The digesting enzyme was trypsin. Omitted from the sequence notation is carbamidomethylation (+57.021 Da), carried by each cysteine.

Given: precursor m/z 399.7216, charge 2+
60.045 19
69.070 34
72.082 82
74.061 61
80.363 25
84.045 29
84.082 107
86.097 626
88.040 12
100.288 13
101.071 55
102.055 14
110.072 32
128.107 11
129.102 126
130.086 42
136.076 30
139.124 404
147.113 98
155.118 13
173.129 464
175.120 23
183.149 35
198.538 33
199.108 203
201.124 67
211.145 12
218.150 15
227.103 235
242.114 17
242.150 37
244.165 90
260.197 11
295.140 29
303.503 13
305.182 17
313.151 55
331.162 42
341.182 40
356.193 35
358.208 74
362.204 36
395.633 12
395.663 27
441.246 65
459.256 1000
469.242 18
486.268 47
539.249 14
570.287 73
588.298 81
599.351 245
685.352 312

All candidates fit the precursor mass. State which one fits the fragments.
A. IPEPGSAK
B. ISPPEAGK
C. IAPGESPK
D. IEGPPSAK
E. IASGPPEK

A
Per candidate, the matched b and y ions number 8 for A, 3 for B, 3 for C, 4 for D and 2 for E.

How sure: high, 99%
Matched peaks:
  459.256 y5
  86.097 imm(L/I)
  685.352 y7
  227.103 int PE
  199.108 int PE-CO
  129.102 y1-H2O
  84.082 imm(K-NH3)
  147.113 y1
  588.298 y6
  570.287 y6-H2O
  201.124 y2-NH3
  441.246 y5-H2O
  313.151 int PGSA
  130.086 y1-NH3
  362.204 y4
  183.149 a2
  84.045 imm(E-H2O)
  60.045 imm(S)
  305.182 y3
  242.114 int PGS
  218.150 y2
  539.249 int PEPGSA
  102.055 imm(E)
  211.145 b2